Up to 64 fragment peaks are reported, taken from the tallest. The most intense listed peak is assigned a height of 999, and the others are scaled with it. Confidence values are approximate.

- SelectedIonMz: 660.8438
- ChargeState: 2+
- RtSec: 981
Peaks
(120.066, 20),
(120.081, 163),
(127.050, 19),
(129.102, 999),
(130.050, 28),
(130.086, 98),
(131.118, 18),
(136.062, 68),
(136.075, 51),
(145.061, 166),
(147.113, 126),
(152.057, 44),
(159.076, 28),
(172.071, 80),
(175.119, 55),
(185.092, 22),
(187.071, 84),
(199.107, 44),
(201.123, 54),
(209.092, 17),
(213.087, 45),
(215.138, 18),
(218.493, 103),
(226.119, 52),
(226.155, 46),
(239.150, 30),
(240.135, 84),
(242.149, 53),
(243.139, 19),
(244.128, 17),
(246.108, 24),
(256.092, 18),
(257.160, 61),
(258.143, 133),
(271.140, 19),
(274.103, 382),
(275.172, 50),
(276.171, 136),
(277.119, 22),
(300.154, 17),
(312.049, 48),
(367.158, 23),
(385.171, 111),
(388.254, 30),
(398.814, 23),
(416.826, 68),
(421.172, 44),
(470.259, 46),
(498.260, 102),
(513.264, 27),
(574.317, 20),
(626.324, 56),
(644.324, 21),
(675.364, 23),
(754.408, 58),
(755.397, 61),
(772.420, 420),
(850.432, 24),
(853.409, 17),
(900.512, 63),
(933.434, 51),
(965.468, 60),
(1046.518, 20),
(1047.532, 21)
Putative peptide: SGEFKPTGELQK
Chance of being right: 99%
Modifications: none | Chemical formula: C58H93N15O20 | Monoisotopic mass: 1319.6721 Da | Share of listed intensity explained: 64% | Bond coverage: 9 of 11 | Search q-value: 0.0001 | Cleavage: one end was not made by the enzyme | Residues the ladder does not order: S1-G2, G8-E9
Assigned peaks: 129.102 y1-H2O; 772.420 y7; 274.103 b3; 145.061 b2; 120.081 imm F; 258.143 y2-NH3; 147.113 y1; 385.171 PTGE internal; 130.086 y1-NH3; 900.512 y8; 755.397 y7-NH3; 257.160 y2-H2O; 754.408 y7-H2O; 933.434 b9; 275.172 y2; 421.172 b4; 388.254 y3; 246.108 a3; 675.364 y6; 574.317 y5; 1046.518 b10; 127.050 b2-H2O; 256.092 b3-H2O; 300.154 GEL internal

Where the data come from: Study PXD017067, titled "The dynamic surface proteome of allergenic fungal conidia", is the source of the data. Recorded for this sample: organism: Alternaria alternata; material: resting conidia. The digestion used trypsin. Which instrument? Q Exactive.